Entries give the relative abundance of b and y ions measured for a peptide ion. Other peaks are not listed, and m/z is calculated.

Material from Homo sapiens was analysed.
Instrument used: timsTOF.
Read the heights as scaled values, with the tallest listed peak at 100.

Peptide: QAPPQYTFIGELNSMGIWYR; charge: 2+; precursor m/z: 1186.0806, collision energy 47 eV
338.182, int 73 = y2
524.262, int 77 = y3
685.330, int 42 = b6
694.367, int 35 = y5
786.378, int 79 = b7
1046.531, int 100 = b9
1325.631, int 98 = y11
1546.754, int 61 = b14
1585.783, int 46 = y13

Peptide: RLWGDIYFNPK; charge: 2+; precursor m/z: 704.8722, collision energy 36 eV
244.166, int 48 = y2
358.208, int 43 = y3
505.277, int 64 = y4
628.320, int 32 = b5
668.340, int 55 = y5
741.404, int 100 = b6
781.424, int 24 = y6
904.468, int 34 = b7
953.473, int 31 = y8
1051.536, int 41 = b8
1165.579, int 79 = b9
1252.636, int 22 = y10

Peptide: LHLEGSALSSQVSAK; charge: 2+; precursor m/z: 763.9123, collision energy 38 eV
251.150, int 92 = b2
364.234, int 53 = b3
493.277, int 100 = b4
532.309, int 60 = y5
550.298, int 56 = b5
619.341, int 50 = y6
637.330, int 84 = b6
708.367, int 54 = b7
819.457, int 76 = y8
821.452, int 37 = b8
890.494, int 55 = y9
908.484, int 71 = b9
977.526, int 51 = y10
1034.548, int 52 = y11
1123.574, int 69 = b11
1163.590, int 45 = y12
1222.643, int 79 = b12
1276.674, int 36 = y13

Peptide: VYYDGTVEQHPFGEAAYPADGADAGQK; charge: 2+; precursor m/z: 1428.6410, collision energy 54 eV
403.230, int 49 = y4
646.315, int 77 = y7
929.432, int 100 = y10
1055.468, int 49 = b9
1192.527, int 50 = b10
1420.634, int 80 = y15
1436.648, int 56 = b12